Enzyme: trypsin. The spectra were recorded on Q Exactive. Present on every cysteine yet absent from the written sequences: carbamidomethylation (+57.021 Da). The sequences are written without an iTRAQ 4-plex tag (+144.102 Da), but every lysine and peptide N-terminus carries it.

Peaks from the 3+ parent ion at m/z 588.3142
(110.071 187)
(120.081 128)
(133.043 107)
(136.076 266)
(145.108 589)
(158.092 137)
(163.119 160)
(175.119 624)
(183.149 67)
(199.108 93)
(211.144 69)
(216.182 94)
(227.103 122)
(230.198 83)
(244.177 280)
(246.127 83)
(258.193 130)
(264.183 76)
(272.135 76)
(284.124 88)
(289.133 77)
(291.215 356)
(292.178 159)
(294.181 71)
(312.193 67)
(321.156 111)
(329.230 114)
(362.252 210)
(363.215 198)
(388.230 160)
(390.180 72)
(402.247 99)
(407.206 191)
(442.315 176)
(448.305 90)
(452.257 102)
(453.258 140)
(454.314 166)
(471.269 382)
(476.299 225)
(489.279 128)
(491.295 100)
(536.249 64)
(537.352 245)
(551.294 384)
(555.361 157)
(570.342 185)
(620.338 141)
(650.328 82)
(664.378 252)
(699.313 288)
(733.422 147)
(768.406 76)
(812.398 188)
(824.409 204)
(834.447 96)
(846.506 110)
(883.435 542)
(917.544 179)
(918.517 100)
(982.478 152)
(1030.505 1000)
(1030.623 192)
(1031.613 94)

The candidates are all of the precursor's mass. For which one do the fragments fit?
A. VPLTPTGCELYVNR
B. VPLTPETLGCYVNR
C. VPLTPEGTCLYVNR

The answer is VPLTPEGTCLYVNR, option C. The matched b and y ions number 7 for A, 7 for B and 9 for C.

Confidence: 99%
Peaks accounted for: 175.119 = y1, 388.230 = y3, 551.294 = y4, 664.378 = y5, 824.409 = y6, 982.478 = y8, 244.177 = b1, 454.314 = b3, 555.361 = b4, 158.092 = y1-NH3, 272.135 = y2-NH3, 537.352 = b4-H2O, 216.182 = a1, 284.124 = int(PEG), 294.181 = int(PLT-H2O), 312.193 = int(PLT), 133.043 = immonium C(cam), 136.076 = immonium Y, 145.108 = intact tag